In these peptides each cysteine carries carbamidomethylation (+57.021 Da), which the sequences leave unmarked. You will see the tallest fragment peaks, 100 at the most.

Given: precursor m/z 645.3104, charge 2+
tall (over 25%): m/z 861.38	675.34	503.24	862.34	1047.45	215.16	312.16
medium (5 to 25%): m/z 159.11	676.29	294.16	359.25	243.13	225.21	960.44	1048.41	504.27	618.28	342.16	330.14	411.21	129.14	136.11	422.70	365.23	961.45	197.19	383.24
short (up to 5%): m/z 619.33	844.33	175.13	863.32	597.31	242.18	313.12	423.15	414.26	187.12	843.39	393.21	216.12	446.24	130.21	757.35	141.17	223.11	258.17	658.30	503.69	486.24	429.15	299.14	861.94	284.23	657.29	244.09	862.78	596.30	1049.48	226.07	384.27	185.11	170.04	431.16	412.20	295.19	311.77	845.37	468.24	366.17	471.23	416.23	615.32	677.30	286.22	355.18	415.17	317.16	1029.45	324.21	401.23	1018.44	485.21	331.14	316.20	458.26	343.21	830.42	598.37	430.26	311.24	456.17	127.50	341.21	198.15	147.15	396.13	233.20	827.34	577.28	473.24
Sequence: ELSVWGDGSPSR [very strong, 99%]
Theoretical neutral mass: 1288.6048 Da
From protein: GDP-L-fucose synthase (fcl, Q118X7)
Residues: 203-214
Identified fragments:
861.38,y8
675.34,y7
503.24,y5
1047.45,y10
215.16,a2
312.16,b3-H2O
159.11,imm. W
676.29,y7 M+1
359.25,y3
243.13,b2
225.21,b2-H2O
960.44,y9
1048.41,y10 M+1
618.28,y6
342.16,y3-NH3
330.14,b3
411.21,b4-H2O
961.45,y9 M+1
619.33,y6 M+1
175.13,y1
597.31,b5-H2O
843.39,y8-H2O
446.24,y4
658.30,y7-NH3
486.24,y5-NH3
657.29,y7-H2O
431.16,y8(2+)
412.20,b4-H2O M+1
598.37,b5-H2O M+1

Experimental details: Source organism: Trichodesmium erythraeum IMS101. Sample conditions: strain: IMS101. Proteolytic enzyme: trypsin. Note that the instrument was Orbitrap Fusion. Fragment masses are of low resolution, good to about 0.5 m/z.